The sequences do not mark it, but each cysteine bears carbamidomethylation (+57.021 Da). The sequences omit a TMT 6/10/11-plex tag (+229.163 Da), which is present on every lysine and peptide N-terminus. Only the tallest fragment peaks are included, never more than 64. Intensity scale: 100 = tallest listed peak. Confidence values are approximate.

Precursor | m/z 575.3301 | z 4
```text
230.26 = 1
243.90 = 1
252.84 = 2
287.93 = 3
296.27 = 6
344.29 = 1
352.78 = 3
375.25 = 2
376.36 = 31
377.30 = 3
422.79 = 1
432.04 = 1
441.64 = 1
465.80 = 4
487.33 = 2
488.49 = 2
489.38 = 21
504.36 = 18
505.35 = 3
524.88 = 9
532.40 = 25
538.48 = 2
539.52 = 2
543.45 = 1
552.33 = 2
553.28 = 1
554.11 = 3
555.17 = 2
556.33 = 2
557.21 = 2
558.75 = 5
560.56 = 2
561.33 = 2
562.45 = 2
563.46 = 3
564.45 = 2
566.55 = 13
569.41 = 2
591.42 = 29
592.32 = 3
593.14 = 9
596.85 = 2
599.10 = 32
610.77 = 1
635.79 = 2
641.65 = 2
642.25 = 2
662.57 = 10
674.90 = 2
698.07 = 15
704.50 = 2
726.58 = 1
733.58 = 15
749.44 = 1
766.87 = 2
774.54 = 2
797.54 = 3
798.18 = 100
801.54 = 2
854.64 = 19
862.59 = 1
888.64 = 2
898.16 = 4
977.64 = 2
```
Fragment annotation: 376.36 -> y1; 504.36 -> y2; 591.42 -> y3; 296.27 -> y3++; 704.50 -> y4; 352.78 -> y4++; 554.11 -> y8++; 662.57 -> b7++; 698.07 -> b8++; 798.18 -> b10++; 854.64 -> b11++; 898.16 -> b12++; 487.33 -> y2-NH3; 733.58 -> b9++ or b2-NH3; 377.30 -> y1 13C; 505.35 -> y2 13C; 592.32 -> y3 13C
Matches: {"KYEEALMAAEISQK": "99%"}
Modified residues: only the fixed ones | Theoretical neutral mass: 2297.2910 Da | Error: +0.1 ppm | Backbone bonds with an ion: 7 of 13 | From protein: Vacuolar protein sorting-associated protein 41 homolog (VPS41, P49754) | Protein's organism: Homo sapiens | Stretches of unproven order: K1-L6, A9-E10

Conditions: The sample was sourced from Homo sapiens. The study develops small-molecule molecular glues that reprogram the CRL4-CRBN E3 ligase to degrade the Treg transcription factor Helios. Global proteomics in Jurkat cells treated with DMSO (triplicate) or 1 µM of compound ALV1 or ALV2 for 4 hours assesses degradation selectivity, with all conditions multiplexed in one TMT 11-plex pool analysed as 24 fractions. Sample details: run type: fraction series; strain: Jurkat; material: cells; health: T-cell acute lymphoblastic leukemia cell line; time: 4 hours; tmt channels: vehicle (DMSO) x3, ALV1 1 µM, ALV2 1 µM; fraction: 24. Proteins were cut into peptides with trypsin. Setup: Orbitrap Fusion Lumos, CID. MS2 resolution: low (0.5 m/z tolerance).